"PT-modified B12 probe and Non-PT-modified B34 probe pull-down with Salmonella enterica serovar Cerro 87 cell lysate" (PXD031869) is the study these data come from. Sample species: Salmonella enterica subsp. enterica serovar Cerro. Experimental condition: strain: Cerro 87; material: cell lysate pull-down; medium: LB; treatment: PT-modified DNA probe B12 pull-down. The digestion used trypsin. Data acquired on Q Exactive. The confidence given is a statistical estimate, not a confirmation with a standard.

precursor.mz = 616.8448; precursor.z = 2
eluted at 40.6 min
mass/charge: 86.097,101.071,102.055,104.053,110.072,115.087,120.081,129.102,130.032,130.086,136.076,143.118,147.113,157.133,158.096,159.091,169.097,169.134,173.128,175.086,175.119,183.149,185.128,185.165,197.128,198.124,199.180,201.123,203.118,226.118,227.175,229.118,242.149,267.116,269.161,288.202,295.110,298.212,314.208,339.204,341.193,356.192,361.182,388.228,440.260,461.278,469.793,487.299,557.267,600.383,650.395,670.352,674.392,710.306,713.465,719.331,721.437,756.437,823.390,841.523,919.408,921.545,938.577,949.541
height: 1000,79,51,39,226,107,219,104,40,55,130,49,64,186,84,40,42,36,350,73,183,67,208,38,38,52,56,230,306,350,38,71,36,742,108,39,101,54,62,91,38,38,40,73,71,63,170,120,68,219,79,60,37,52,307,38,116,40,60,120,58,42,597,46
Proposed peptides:
#1 M[Oxidation]FPQILVNVR | 99%
Chemical formula: C56H93N15O14S
Theoretical neutral mass: 1231.6747 Da
Matched intensity: 56%
Bonds covered: 7 of 9
Order taken from the database: M1-F2, N8-V9
Matched peaks:
- 86.097: immonium L/I
- 101.071: immonium Q
- 104.053: immonium M
- 120.081: immonium F
- 175.119: y1
- 198.124: int PQ-CO
- 199.180: int IL-CO
- 226.118: int PQ
- 227.175: int IL
- 242.149: int QI
- 267.116: a2
- 295.110: b2
- 339.204: int PQI
- 388.228: y3
- 461.278: y8-NH3²⁺
- 469.793: y8²⁺
- 487.299: y4
- 600.383: y5
- 713.465: y6
- 841.523: y7
- 921.545: y8-NH3
- 938.577: y8
Likely co-fragmented peptide: SILAEYAESHL, 2+, precursor 616.81. Ions: b2 201.123, y2 269.161, b3 314.208, y3 356.192, y6 719.331, y8 919.408